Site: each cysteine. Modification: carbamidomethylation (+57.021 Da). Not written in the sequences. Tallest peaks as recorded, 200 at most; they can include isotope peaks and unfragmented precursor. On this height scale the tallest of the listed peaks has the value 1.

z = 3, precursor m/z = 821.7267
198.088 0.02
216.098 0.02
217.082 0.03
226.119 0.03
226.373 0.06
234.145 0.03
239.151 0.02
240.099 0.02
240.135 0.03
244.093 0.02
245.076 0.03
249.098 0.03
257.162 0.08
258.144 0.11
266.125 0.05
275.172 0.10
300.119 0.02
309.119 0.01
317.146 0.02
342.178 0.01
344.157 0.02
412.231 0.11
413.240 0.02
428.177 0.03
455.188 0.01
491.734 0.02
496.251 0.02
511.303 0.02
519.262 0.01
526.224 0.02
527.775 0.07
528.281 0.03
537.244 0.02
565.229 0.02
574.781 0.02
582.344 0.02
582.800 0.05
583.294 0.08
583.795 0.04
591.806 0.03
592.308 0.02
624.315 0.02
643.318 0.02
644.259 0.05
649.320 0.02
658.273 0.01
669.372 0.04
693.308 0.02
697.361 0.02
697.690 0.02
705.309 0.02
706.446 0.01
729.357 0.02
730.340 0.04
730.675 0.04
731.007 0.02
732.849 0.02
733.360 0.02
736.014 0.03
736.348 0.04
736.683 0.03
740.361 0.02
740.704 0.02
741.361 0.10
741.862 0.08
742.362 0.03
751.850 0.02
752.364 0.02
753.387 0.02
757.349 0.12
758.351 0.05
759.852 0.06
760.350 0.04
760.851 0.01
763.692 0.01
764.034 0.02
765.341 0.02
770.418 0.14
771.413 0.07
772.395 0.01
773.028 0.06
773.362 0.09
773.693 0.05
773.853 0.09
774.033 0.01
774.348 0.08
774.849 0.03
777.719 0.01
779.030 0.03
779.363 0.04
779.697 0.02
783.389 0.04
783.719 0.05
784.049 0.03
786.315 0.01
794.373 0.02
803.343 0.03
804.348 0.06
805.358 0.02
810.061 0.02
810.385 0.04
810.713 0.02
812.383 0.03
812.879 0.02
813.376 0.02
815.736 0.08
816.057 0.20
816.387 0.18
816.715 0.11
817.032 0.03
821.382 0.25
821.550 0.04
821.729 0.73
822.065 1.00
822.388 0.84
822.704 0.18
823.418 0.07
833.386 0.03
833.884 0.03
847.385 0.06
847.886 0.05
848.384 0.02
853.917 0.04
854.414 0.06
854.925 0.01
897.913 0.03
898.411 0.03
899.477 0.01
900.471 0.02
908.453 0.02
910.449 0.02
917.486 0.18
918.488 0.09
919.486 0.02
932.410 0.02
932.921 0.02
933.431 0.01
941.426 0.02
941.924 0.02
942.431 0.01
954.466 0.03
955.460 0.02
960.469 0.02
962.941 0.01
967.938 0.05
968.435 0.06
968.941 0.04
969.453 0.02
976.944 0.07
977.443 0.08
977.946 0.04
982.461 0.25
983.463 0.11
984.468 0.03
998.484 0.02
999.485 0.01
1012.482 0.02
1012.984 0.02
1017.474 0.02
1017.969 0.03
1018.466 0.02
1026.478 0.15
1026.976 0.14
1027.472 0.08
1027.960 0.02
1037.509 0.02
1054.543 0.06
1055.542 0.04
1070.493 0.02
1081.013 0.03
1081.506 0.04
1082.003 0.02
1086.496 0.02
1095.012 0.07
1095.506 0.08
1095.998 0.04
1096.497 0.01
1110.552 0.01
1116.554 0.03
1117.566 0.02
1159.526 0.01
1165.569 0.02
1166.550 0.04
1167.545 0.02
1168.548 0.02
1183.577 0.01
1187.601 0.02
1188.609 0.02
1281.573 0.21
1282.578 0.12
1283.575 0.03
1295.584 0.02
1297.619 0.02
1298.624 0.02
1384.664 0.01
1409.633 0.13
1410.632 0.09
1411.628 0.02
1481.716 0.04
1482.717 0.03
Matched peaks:
216.098 → internal EN-CO
217.082 → a2
226.119 → internal PQ
244.093 → internal EN
245.076 → b2
257.162 → y2-H2O
258.144 → y2-NH3
266.125 → internal QH
275.172 → y2
300.119 → internal PSD
412.231 → y3
428.177 → internal QPSD
491.734 → b8++
511.303 → y4
519.262 → y9-NH3++
527.775 → y9++
528.281 → y9++ M+1
582.800 → y10-H2O++
583.294 → y10-NH3++
583.795 → y10-NH3++ M+1
591.806 → y10++
592.308 → y10++ M+1
644.259 → b5
649.320 → y11++
669.372 → y6
697.361 → y18+++
697.690 → y18+++ M+1
729.357 → a6
732.849 → y13-NH3++
741.361 → y13++
741.862 → y13++ M+1
742.362 → y13++ M+2
753.387 → y7-NH3
757.349 → b6
758.351 → b6 M+1
765.341 → b13-NH3++
770.418 → y7
773.853 → b13++
774.348 → b13++ M+1
774.849 → b13++ M+2
783.389 → y20+++
783.719 → y20+++ M+1
784.049 → y20+++ M+2
816.057 → p-NH3+++
816.387 → p-NH3+++ M+1
816.715 → p-NH3+++ M+2
821.729 → p+++
822.065 → p+++ M+1
847.385 → b14++
847.886 → b14++ M+1
848.384 → b14++ M+2
853.917 → y15++
854.414 → y15++ M+1
897.913 → b15++
898.411 → b15++ M+1
899.477 → y8-H2O
917.486 → y8
918.488 → y8 M+1
919.486 → y8 M+2
932.410 → b16-H2O++
941.426 → b16++
941.924 → b16++ M+1
942.431 → b16++ M+2
954.466 → a8
967.938 → b17-H2O++
968.435 → b17-H2O++ M+1
968.941 → b17-H2O++ M+2
976.944 → b17++
977.443 → b17++ M+1
977.946 → b17++ M+2
982.461 → b8
983.463 → b8 M+1
984.468 → b8 M+2
1017.474 → b18-H2O++
1017.969 → b18-H2O++ M+1
1018.466 → b18-H2O++ M+2
1026.478 → b18++
1026.976 → b18++ M+1
1027.472 → b18++ M+2
1037.509 → y9-NH3
1054.543 → y9
1055.542 → y9 M+1
1086.496 → b19-NH3++
1095.012 → b19++
1095.506 → b19++ M+1
1095.998 → b19++ M+2
1096.497 → b19++ M+3
1165.569 → y10-NH3
1166.550 → b10
1167.545 → b10 M+1
1168.548 → b10 M+2
1281.573 → b11
1282.578 → b11 M+1
1283.575 → b11 M+2
1297.619 → y11
1298.624 → y11 M+1
1384.664 → y12
1409.633 → b12
1410.632 → b12 M+1
1411.628 → b12 M+2
1481.716 → y13
1482.717 → y13 M+1
Suggested sequence: DEENRLPQPSDQHFTSAVHQK
How sure: very strong
Runners-up: none found
Precursor mass error: +0.3 ppm
Explained intensity: 66%
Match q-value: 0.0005
Species: Homo sapiens
Neutral mass: 2462.158 Da
Termini: one end was not made by the enzyme

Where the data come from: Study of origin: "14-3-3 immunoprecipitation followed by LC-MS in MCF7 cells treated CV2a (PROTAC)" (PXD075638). The sample is from Homo sapiens. Sample details: strain: MCF7; material: cells; extract: pan-14-3-3 immunoprecipitation. Digestion enzyme: trypsin. Spectra were recorded on Orbitrap Exploris 480 using HCD fragmentation.